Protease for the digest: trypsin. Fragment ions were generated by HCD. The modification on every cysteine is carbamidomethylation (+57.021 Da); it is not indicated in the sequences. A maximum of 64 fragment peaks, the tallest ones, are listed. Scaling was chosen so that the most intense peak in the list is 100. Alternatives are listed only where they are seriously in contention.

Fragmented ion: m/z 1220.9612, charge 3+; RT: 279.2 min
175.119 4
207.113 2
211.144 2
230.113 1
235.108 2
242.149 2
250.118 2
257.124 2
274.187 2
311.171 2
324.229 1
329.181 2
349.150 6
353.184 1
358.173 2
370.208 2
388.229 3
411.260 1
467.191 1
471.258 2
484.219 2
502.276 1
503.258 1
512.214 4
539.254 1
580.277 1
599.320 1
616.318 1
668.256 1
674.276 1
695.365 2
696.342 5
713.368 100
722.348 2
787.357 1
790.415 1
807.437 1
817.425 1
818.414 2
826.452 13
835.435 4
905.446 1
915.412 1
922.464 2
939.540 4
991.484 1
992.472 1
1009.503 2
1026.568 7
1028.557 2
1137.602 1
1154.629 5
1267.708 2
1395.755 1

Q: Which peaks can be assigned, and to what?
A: 175.119 is y1, 207.113 is a2, 211.144 is int PL, 230.113 is int TQ, 235.108 is b2, 242.149 is int IQ, 257.124 is int QQ, 274.187 is y2, 311.171 is int LQS-H2O, 324.229 is int PLL, 329.181 is int LQS, 349.150 is b3, 358.173 is int TQQ, 370.208 is int QQL, 388.229 is y3, 411.260 is int PLLS, 471.258 is int QLTQ, 484.219 is a4, 502.276 is y4, 512.214 is b4, 539.254 is int PNNNV, 616.318 is y5, 674.276 is int PGDQFE, 696.342 is y6-NH3, 713.368 is y6, 722.348 is b6, 807.437 is a7, 817.425 is b7-H2O, 818.414 is b7-NH3, 826.452 is y7, 835.435 is b7, 905.446 is b8-NH3, 922.464 is b8, 939.540 is y8, 991.484 is b9-H2O, 992.472 is b9-NH3, 1009.503 is b9, 1026.568 is y9, 1137.602 is y10-NH3, 1154.629 is y10, 1267.708 is y11, 1395.755 is y12

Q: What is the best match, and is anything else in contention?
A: {"SFNYPLLSSPGDQFEIQLTQQLQSLIPNNNVR": "firm"}